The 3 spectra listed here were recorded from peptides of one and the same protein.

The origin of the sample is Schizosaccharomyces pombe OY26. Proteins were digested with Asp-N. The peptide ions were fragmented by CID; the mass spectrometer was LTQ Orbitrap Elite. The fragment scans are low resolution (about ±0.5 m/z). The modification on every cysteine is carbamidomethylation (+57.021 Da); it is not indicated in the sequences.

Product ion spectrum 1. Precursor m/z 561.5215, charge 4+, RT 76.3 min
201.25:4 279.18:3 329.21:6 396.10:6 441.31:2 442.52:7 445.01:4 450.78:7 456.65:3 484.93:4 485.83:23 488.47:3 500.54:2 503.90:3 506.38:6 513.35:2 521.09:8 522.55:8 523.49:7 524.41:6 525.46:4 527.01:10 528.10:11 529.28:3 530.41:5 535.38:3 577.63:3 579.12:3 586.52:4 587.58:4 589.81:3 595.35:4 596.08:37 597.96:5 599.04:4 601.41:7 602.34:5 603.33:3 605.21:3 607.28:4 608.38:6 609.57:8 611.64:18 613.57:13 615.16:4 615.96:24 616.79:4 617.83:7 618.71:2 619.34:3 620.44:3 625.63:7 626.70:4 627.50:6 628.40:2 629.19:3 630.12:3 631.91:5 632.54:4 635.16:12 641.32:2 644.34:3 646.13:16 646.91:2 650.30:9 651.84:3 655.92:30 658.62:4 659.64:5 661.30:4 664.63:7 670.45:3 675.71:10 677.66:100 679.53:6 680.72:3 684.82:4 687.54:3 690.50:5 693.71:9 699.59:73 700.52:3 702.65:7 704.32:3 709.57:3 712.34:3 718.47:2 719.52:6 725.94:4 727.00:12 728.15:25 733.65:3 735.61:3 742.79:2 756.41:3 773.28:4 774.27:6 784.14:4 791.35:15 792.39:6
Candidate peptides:
1. DAVTRRSLGYAYVNFHNME (confident)
Marked peaks:
530.41: y4
596.08: b11 2+
655.92: b17 3+
677.66: b12 2+ or y5
699.59: b6
700.52: b6 isotope
727.00: b13 2+
791.35: y6
792.39: y6 isotope

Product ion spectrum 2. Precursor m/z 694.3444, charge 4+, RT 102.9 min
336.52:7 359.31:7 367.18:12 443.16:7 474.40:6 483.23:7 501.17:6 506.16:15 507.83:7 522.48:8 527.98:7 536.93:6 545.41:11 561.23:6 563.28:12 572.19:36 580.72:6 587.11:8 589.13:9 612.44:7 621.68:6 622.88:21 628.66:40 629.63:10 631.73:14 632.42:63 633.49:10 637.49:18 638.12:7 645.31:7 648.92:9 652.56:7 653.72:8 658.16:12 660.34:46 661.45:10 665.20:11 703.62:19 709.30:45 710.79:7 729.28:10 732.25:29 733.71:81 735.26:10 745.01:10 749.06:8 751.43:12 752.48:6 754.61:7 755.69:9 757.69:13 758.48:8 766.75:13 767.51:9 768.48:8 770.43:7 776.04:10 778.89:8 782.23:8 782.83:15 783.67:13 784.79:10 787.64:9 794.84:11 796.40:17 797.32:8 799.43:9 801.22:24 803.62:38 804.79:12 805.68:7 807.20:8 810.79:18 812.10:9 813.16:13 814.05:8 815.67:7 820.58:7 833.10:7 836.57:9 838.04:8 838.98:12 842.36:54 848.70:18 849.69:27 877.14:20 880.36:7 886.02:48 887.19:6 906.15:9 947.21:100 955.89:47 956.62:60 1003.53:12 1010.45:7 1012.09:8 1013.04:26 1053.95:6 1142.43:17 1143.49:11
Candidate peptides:
1. DEVDDERLKAEFSAFGTITSAKIMT (confident)
Marked peaks:
563.28: y5
709.30: b19 3+
751.43: y7
752.48: y7 isotope
803.62: b14 2+
838.04: y16 2+
842.36: b23 3+ or b7-NH3
877.14: b15 2+
886.02: b24 3+
947.21: b17-H2O 2+
955.89: b17 2+
1142.43: b21 2+

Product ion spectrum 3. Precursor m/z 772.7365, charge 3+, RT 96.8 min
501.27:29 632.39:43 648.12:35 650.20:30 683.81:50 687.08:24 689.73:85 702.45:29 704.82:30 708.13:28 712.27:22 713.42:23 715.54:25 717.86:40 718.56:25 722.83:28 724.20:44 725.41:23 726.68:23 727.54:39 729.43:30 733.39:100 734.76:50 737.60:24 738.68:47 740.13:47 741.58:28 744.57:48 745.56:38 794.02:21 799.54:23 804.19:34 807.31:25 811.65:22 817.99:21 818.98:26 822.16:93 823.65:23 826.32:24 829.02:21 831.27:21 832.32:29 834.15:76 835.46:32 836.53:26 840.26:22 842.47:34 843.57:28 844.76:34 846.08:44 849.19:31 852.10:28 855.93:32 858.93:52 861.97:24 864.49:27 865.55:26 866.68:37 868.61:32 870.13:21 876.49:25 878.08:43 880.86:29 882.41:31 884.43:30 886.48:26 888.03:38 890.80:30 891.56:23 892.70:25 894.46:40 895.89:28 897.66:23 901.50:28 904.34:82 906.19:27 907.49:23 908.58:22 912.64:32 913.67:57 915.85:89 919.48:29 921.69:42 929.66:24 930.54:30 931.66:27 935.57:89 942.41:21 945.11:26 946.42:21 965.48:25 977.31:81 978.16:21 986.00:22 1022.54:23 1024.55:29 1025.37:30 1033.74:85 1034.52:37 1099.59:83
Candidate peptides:
1. DERLKAEFSAFGTITSAKIMT (confident)
Marked peaks:
648.12: b11 2+
650.20: y6
713.42: b6
834.15: b15 2+
842.47: b7
864.49: y8
965.48: y9
977.31: b18 2+
1022.54: y10
1033.74: b19 2+

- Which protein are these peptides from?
  Polyadenylate-binding protein, cytoplasmic and nuclear (pab1, P31209).

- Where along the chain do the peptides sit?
  DAVTRRSLGYAYVNFHNME (114-132), DEVDDERLKAEFSAFGTITSAKIMT (373-397), DERLKAEFSAFGTITSAKIMT (377-397).

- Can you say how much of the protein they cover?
  44 of the 653 residues, or 7%.